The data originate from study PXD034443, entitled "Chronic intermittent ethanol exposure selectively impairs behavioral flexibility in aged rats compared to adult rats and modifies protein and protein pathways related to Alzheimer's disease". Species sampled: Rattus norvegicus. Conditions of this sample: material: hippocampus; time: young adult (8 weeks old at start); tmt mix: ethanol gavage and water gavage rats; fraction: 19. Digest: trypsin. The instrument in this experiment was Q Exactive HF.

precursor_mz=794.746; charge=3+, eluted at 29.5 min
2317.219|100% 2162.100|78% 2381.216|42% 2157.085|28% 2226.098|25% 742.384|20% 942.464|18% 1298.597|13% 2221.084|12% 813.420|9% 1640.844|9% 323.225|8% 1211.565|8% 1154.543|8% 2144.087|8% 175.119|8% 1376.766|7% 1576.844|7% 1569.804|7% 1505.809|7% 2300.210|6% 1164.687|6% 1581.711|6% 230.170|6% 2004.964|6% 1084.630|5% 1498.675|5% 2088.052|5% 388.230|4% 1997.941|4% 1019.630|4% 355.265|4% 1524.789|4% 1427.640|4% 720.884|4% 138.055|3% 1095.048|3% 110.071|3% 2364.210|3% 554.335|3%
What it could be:
1) [TMTpro]-K[TMTpro]M[Oxidation]AESGPDEAPAGEAAAR (0.99)
Modified residues: a TMTpro tag on the N-terminus, a TMTpro tag on K1 and oxidation on M2; Formula: C87[13C]14H166N24[15N]4O35S; Calculated mass: 2381.2142 Da; Protein match: Oxidation resistance protein 1 (Oxr1, Q4V8B0); Position in protein: 625-642; Protein's organism: Rattus norvegicus; Precursor neutral mass: 2381.216 Da; Order taken from the database: K1-M2, P7-D8, P11-E14
Ion assignments:
* 742.384 = y(8)
* 942.464 = y(10)
* 1298.597 = y(14)
* 813.420 = y(9)
* 1640.844 = b(10)
* 1211.565 = y(13)
* 1154.543 = y(12)
* 175.119 = y(1)
* 1376.766 = b(8)-CH4SO
* 1576.844 = b(10)-CH4SO
* 1569.804 = b(9)
* 1505.809 = b(9)-CH4SO
* 1164.687 = b(6)-CH4SO
* 1581.711 = y(17)-CH4SO
* 1084.630 = b(4)
* 1498.675 = y(16)
* 388.230 = y(4)
* 1427.640 = y(15)
* 720.884 = b(8)^2